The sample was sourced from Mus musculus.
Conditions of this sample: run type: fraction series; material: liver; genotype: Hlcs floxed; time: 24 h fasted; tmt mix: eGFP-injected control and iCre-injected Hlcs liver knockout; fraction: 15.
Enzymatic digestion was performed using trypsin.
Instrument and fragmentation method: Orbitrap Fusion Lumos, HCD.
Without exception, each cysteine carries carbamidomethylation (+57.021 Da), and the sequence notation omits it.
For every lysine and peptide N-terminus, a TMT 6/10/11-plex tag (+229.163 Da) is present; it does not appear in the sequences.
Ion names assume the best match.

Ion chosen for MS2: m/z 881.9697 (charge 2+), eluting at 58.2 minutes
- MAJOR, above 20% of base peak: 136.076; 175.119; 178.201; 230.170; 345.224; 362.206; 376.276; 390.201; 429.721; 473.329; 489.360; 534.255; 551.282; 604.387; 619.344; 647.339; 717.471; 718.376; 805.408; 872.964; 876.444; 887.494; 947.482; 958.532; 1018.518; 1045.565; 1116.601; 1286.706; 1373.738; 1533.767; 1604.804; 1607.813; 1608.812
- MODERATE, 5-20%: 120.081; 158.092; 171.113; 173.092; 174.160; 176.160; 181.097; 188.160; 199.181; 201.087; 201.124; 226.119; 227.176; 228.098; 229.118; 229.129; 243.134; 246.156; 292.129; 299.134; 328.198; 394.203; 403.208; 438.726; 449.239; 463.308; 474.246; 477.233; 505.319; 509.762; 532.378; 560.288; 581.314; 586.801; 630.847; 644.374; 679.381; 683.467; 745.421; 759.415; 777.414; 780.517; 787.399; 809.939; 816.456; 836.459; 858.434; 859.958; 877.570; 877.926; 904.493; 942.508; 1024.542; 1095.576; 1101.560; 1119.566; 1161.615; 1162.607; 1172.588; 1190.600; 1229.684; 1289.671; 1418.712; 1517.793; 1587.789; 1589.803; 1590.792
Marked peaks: 158.092 [y1-NH3+]; 171.113 [int GI]; 173.092 [int AT]; 175.119 [y1+]; 201.124 [int VE-CO]; 229.118 [int VE]; 229.129 [y2-NH3+]; 230.170 [tag ion]; 246.156 [y2+]; 328.198 [y3-NH3+]; 345.224 [y3+]; 362.206 [a1+]; 390.201 [b1+]; 449.239 [a2+]; 477.233 [b2+]; 534.255 [b3+]; 619.344 [a4+]; 644.374 [y6+]; 647.339 [b4+]; 718.376 [b5+]; 745.421 [y7+]; 777.414 [a6+]; 787.399 [b6-H2O+]; 805.408 [b6+]; 816.456 [y8+]; 858.434 [b7-H2O+]; 872.964 [prec-H2O++]; 876.444 [b7+]; 887.494 [y9+]; 947.482 [b8+]; 958.532 [y10+]; 1018.518 [b9+]; 1045.565 [y11+]; 1101.560 [b10-H2O+]; 1116.601 [y12+]; 1119.566 [b10+]; 1162.607 [a11+]; 1172.588 [b11-H2O+]; 1190.600 [b11+]; 1229.684 [y13+]; 1286.706 [y14+]; 1289.671 [b12+]; 1373.738 [y15+]; 1418.712 [b13+]; 1517.793 [b14+]
Match: CSGIASAAATAVEVAR
Est. probability: 99%
Modifications: only the fixed ones; Cleavages seen: 15 of 15; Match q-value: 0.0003; From protein: Nicotinate-nucleotide pyrophosphorylase [carboxylating] (Qprt, Q91X91); Precursor neutral mass: 1761.925 Da; Order not shown by the fragments: none